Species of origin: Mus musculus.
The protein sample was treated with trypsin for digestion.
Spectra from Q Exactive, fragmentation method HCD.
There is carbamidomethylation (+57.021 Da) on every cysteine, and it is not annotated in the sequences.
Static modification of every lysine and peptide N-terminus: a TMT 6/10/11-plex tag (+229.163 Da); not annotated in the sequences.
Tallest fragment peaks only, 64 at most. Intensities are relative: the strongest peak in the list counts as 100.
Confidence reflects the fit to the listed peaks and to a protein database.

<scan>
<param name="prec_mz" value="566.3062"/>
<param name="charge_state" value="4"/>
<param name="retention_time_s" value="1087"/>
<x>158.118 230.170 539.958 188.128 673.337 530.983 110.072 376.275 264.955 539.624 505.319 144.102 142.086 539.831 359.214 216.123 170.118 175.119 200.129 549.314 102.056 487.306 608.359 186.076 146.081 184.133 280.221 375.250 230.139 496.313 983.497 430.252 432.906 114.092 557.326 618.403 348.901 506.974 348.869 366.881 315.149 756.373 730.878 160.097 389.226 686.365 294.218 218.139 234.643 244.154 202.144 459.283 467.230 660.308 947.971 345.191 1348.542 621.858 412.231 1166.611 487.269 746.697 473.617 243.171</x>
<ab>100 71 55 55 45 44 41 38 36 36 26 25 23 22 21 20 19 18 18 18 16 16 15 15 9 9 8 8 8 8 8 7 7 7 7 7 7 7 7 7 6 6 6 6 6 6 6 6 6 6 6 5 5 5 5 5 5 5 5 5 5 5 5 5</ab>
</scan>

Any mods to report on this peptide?
Reportable modification: yes; oxidation on M5.

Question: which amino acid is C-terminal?
K (lysine).

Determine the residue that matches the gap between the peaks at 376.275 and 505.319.
That is a gap of 129.044, so it matches glutamate (E) (residue mass 129.043).

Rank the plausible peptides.
EAQDM(ox)LNHSEKEK
Est. probability: 0.99
Next best: none found

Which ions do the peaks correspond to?
y1: 376.275
y2: 505.319
y4(2+): 496.313
y5(2+): 539.831
y6(2+): 608.359
b1: 359.214
b2: 430.252
b4: 673.337
y2-H2O: 487.306
b5-CH4SO: 756.373
b7-CH4SO: 983.497
imm(E): 102.056
imm(H): 110.072
cleaved tag: 230.170

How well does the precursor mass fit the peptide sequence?
The expected m/z is 566.3055, making the error +1.2 ppm.

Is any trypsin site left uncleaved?
1, namely after K11.